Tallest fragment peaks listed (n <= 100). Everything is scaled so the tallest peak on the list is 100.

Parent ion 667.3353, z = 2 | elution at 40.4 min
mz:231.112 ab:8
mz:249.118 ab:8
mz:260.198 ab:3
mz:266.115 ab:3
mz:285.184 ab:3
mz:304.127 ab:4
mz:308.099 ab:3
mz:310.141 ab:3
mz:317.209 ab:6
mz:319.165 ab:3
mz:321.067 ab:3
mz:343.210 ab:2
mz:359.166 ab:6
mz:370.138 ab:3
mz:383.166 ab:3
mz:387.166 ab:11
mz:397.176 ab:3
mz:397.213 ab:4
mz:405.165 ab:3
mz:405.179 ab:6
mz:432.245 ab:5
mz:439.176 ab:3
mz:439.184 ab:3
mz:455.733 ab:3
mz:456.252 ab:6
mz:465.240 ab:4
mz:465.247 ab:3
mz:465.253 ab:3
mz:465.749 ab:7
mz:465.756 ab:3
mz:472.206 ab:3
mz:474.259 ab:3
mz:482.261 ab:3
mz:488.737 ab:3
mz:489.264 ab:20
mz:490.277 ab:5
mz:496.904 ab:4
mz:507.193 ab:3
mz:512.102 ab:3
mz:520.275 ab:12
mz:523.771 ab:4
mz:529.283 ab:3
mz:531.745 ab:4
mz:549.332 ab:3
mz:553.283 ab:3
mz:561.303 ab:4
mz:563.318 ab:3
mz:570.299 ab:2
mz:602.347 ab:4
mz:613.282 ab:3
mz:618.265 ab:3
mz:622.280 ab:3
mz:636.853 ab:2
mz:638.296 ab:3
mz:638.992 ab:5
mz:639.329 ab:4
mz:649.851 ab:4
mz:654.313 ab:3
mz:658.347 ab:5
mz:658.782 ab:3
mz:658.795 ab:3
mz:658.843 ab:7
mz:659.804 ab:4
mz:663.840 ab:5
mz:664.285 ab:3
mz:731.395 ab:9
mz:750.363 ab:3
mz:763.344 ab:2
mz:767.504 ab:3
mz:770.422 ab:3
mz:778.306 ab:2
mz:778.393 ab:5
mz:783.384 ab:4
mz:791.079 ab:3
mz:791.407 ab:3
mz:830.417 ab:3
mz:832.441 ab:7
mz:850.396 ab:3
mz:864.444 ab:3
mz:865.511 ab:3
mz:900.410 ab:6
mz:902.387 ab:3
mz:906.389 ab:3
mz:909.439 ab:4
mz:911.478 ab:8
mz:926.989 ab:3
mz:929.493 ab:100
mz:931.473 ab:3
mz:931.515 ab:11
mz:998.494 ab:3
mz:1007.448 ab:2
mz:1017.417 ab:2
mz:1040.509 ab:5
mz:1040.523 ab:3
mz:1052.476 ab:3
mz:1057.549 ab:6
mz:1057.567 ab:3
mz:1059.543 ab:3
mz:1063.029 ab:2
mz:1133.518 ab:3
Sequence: EFQPTEIGDGLK (very high, 99%)
PTMs: none; Chemical formula: C59H92N14O21; Monoisotopic mass: 1332.6561 Da; Mass error: -0.1 ppm; Cleavages seen: 8 of 11; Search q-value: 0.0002; Source protein: ATP-dependent endonuclease (NEF87_004852, A0ABY6I0B8); Protein positions: 250-261; Observed mass: 1332.656 Da; Order not shown by the fragments: E1-F2, D9-G10, L11-K12
Peak identities: 260.198 is y2, 387.166 is b3-H2O, 405.179 is b3, 432.245 is y4, 456.252 is y9-H2O²⁺, 465.253 is y9²⁺, 465.756 is y9²⁺ 13C, 489.264 is y5, 520.275 is y10-H2O²⁺, 529.283 is y10²⁺, 602.347 is y6, 613.282 is internal-PTEIGD, 731.395 is y7, 832.441 is y8, 911.478 is y9-H2O, 929.493 is y9, 1040.523 is y10-NH3, 1057.549 is y10

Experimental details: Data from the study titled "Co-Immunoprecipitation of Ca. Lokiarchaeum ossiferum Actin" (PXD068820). The sample originates from Candidatus Lokiarchaeum ossiferum. Sample details: material: formaldehyde-crosslinked cell lysate; treatment: anti-Lokiactin antibody pull-down; extract: immunoprecipitation, on-bead digest. Digestion protease: trypsin. MS used: timsTOF HT.